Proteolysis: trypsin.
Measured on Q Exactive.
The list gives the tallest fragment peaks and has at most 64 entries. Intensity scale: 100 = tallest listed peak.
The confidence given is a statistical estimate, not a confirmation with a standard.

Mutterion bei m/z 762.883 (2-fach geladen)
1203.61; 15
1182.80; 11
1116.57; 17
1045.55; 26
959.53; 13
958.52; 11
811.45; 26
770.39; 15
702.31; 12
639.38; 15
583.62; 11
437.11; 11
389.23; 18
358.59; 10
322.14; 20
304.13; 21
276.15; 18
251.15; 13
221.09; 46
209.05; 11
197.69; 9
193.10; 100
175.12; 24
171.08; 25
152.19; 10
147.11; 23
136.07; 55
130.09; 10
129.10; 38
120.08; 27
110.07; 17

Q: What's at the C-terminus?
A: Lysine (K)

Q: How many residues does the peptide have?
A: The peptide has 14 residues.

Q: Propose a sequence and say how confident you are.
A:
  GYTSASFTAHLLEK (confident, 99%)

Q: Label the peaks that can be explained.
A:
a2	193.10
Imm-Y	136.07
b2	221.09
y1-H2O	129.10
Imm-F	120.08
y9	1045.55
y7	811.45
y1	147.11
b3-H2O	304.13
b3	322.14
y3	389.23
y2	276.15
Imm-H	110.07
y11	1203.61
y5	639.38
int HL	251.15
y8	958.52
y1-NH3	130.09

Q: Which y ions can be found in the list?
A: y1, y2, y3, y5, y7, y8, y9 and y11.

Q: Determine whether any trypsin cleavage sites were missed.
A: Missed cleavages: none.

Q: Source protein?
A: Aminotransferase (dapL, A0A0K2G7A0), residues 336 to 349.

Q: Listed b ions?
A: b2 and b3.